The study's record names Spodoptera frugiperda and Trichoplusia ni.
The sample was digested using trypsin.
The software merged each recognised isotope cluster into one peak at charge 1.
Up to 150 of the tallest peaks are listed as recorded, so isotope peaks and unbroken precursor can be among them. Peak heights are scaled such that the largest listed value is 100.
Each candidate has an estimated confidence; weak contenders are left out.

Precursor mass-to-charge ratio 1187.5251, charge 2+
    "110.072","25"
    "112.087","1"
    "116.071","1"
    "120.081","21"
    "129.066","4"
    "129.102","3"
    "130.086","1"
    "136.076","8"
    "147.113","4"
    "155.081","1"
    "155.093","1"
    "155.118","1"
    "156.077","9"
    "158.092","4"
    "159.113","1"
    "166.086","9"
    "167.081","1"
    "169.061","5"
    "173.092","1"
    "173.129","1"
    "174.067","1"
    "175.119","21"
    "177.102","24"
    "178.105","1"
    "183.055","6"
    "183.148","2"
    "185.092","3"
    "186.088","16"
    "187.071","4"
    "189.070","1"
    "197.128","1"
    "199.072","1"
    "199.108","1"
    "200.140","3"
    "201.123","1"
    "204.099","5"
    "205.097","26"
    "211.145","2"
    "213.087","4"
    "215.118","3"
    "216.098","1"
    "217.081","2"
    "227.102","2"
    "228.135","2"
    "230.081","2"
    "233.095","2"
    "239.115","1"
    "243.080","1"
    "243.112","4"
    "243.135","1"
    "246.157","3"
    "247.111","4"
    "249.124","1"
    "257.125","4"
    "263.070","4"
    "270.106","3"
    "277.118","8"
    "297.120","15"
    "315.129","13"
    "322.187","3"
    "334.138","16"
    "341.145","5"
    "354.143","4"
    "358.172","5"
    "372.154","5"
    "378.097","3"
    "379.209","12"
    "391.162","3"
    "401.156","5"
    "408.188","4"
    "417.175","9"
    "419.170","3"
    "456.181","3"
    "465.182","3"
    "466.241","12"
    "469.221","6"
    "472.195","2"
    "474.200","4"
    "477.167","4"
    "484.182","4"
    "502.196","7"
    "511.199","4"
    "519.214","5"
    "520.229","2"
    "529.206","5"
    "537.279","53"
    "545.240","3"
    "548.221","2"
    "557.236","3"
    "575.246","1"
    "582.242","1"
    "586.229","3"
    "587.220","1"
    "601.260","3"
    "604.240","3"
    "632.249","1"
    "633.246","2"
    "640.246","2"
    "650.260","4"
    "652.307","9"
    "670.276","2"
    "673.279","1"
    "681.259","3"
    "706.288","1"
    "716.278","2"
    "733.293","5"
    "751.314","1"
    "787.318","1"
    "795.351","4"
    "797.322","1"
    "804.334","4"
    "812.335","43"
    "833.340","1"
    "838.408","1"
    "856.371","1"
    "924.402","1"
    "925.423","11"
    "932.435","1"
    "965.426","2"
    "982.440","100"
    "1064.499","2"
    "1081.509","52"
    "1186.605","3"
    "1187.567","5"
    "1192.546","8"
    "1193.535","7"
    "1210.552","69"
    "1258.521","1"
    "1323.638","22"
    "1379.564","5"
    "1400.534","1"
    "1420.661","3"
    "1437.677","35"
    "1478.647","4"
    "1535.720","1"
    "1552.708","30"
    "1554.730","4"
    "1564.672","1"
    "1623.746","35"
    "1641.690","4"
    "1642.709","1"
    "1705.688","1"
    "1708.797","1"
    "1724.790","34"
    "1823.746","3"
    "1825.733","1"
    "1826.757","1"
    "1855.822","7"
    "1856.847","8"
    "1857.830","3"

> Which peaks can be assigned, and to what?
175.119 [y1 +R], 322.187 [y2 +F], 379.209 [y3 +G], 466.241 [y4 +S], 537.279 [y5 +A], 652.307 [y6 +D], 812.335 [y7 +C(cam)], 925.423 [y8 +I], 982.440 [y9 +G], 1081.509 [y10 +V], 1210.552 [y11 +E], 1323.638 [y12 +I], 1437.677 [y13 +N], 1552.708 [y14 +D], 1623.746 [y15 +A], 1724.790 [y16 +T], 1855.822 [y17 +M], 205.097 [b2 +GF], 334.138 [b3 +E], 391.162 [b4 +G], 650.260 [b6 +QM], 751.314 [b7 +T], 158.092 [y1-NH3], 1192.546 [y11-H2O], 1420.661 [y13-NH3], 502.196 [b5-NH3], 632.249 [b6-H2O], 733.293 [b7-H2O], 804.334 [b8-H2O], 177.102 [a2], 155.081 [int(TA-H2O)], 169.061 [int(EG-H2O)], 173.092 [int(TA)], 186.088 [int(GQ)], 187.071 [int(EG)], 200.140 [int(NI-CO)], 216.098 [int(ASG)], 228.135 [int(NI)], 233.095 [int(MT)], 243.135 [int(IE)], 249.124 [int(FE-CO)], 277.118 [int(FE)], 297.120 [int(EGQ-H2O)], 315.129 [int(EGQ)], 112.087 [imm R-NH3], 120.081 [imm F], 178.105 [a2 13C]

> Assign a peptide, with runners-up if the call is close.
GFEGQMTADNIEVGIC(cam)DASGFR
Assignment confidence: high

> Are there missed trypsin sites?
None were missed.

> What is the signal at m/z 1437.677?
Peak at m/z 1437.677, assigned y13: the last 13 residues (NIEVGICDASGFR), charge 1+.